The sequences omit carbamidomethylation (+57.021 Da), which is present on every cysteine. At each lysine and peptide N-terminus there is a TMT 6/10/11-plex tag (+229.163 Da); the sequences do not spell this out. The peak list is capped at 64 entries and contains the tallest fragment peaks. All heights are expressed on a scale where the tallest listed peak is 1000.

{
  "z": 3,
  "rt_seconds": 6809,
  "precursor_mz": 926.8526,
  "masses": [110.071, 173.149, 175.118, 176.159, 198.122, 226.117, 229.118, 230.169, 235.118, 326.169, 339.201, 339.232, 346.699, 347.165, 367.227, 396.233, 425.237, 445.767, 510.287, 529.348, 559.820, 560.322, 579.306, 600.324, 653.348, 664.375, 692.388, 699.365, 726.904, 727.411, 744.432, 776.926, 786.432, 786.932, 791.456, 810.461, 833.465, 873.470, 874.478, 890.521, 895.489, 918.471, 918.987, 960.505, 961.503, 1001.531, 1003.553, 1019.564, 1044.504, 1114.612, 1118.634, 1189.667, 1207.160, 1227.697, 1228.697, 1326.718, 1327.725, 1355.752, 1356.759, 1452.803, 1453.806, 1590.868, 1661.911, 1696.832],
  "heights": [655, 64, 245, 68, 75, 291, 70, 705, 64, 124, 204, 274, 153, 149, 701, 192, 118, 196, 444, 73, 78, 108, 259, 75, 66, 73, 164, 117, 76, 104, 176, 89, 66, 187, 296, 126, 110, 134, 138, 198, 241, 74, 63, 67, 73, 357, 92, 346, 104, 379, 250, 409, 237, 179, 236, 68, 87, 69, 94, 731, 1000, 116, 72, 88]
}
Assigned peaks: y1 +R = 175.118, y4 +QIL = 529.348, y7 +SGA = 744.432, y8 +E = 873.470, y9 +Q = 1001.531, y10 +I = 1114.612, y11 +I = 1227.697, y12 +Q = 1355.752, y13 +P = 1452.803, y13++ = 726.904, b1 +H = 367.227, b3 +PD = 579.306, b4 +L = 692.388, b4++ = 346.699, b5 +V = 791.456, b5++ = 396.233, b6 +V = 890.521, b6++ = 445.767, b7 +E = 1019.564, b7++ = 510.287, b8 +V = 1118.634, b8++ = 559.820, b9 +A = 1189.667, b10 +H = 1326.718, y7-NH3 = 727.411, y14-H2O++ = 786.432, y14-NH3++ = 786.932, a1 = 339.232, PQ-CO internal = 198.122, PQ internal = 226.117, DL internal = 229.118, HP internal = 235.118, PDL internal = 326.169, PQI internal = 339.201, PDLV internal = 425.237, PDLVVE internal = 653.348, immonium H = 110.071, intact tag = 230.169, b8++ isotope = 560.322, y8 isotope = 874.478, y11 isotope = 1228.697, b10 isotope = 1327.725, y12 isotope = 1356.759, y13 isotope = 1453.806
Peptide matches:
#1 HPDLVVEVAHPQIIQESGAQILR (prob. 99%)
Mods: only the fixed ones | Calculated mass: 2777.5391 Da | Mass error: -1.1 ppm | Intensity explained: 84% | Cleavages seen: 17 of 22 | Order not shown by the fragments: P2-D3, S17-A19, Q20-L22

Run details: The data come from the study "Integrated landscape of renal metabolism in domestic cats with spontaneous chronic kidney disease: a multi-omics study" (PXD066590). The sample comes from Felis catus. The sample: material: kidney cortex. Enzyme used for proteolysis: trypsin. The spectra were recorded on Orbitrap Fusion Lumos.